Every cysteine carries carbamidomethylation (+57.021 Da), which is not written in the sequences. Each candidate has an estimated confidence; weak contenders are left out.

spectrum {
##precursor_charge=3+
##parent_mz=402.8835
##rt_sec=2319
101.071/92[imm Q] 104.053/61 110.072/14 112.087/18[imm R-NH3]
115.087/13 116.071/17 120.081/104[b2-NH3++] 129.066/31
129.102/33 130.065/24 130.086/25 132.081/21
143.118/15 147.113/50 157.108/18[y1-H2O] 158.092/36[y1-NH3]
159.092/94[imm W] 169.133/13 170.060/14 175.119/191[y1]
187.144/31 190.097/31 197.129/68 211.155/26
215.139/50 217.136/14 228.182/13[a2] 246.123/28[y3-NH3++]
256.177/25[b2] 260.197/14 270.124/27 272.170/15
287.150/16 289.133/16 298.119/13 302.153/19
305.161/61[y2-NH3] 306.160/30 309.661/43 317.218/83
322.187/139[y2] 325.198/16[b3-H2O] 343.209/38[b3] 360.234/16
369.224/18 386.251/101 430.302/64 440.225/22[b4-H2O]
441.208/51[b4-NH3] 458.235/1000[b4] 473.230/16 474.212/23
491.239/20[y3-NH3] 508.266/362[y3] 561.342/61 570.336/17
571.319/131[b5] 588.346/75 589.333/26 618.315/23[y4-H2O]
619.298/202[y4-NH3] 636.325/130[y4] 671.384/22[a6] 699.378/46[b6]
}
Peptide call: RVSDIQWFR
Confidence: 0.99
Runners-up: none in contention
Molecular formula: C55H83N17O14
Matched intensity: 70%
Species: Homo sapiens
Measured neutral mass: 1205.629 Da
Stretches of unproven order: R1-V2

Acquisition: Organism: Homo sapiens. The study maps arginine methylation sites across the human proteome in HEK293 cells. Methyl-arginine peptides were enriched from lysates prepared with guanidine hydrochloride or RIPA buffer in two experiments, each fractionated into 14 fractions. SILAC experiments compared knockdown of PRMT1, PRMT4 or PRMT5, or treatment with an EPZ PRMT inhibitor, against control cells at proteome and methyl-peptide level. Sample conditions: strain: HEK293; material: cells; extract: total proteome; method: SILAC labelling; fraction: 03. The digesting enzyme was trypsin. Fragmentation technique: HCD.